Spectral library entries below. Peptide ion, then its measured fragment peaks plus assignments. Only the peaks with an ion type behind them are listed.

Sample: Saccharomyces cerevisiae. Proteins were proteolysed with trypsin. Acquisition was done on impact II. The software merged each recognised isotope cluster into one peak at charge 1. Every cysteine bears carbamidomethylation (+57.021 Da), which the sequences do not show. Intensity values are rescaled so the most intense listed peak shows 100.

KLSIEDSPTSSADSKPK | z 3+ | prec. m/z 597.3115
[
244.164: 9 y2
366.699: 13 y7(2+)
387.205: 9 b7(2+)
410.214: 7 y8(2+)
410.715: 7 y8(2+) isotope
459.296: 8 y4
486.259: 8 b9(2+)
552.772: 8 y11(2+)
571.345: 10 b5
574.320: 17 y5
645.354: 8 y6
686.375: 18 b6
732.384: 21 y7
745.408: 7 a7
773.403: 47 b7
774.883: 8 y15(2+)
819.424: 23 y8
831.420: 6 y16(2+)
870.449: 8 b8
920.470: 16 y9
1017.525: 39 y10
1040.530: 13 b10-H2O
1789.922: 100 prec
]
Confidence: confident